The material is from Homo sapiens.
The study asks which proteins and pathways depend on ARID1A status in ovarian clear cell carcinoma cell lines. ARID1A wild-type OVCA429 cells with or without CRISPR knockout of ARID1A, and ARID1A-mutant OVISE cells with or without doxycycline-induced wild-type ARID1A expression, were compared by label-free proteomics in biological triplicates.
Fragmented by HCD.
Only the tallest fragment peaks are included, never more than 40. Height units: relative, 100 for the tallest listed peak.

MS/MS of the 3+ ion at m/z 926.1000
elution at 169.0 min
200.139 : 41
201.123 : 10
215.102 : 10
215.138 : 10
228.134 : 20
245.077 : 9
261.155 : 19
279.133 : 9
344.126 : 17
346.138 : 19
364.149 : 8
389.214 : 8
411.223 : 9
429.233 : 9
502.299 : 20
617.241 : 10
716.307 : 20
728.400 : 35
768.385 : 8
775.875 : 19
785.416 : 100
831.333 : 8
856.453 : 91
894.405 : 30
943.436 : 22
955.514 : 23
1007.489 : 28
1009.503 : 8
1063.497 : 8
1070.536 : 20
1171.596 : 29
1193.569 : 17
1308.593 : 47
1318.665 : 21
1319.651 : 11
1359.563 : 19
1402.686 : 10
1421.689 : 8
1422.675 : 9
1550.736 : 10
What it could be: {"NLPMDC(+57.02)LVDEDGVFTDVAGPELQNK": "confident"}
Modifications: carbamidomethylation on C6
Chemical formula: C118H186N30O43S2
Calculated monoisotopic mass: 2775.2731 Da
Bonds covered: 12 of 24
Protein match: Isoleucine--tRNA ligase, mitochondrial (IARS2, Q9NSE4)
Position in protein: 409-433
Species: Homo sapiens
Peak identities: 261.155 y2, 389.214 y3, 502.299 y4, 728.400 y6, 785.416 y7, 856.453 y8, 955.514 y9, 1171.596 y11, 1318.665 y12, 228.134 b2, 943.436 b8, 1359.563 b12, 768.385 y7-NH3, 200.139 a2, 215.102 internal VD, 245.077 internal DE, 344.126 internal PMD, 346.138 internal FTD-H2O, 364.149 internal FTD, 617.241 internal PMDC(+57.02)L, 716.307 internal PMDC(+57.02)LV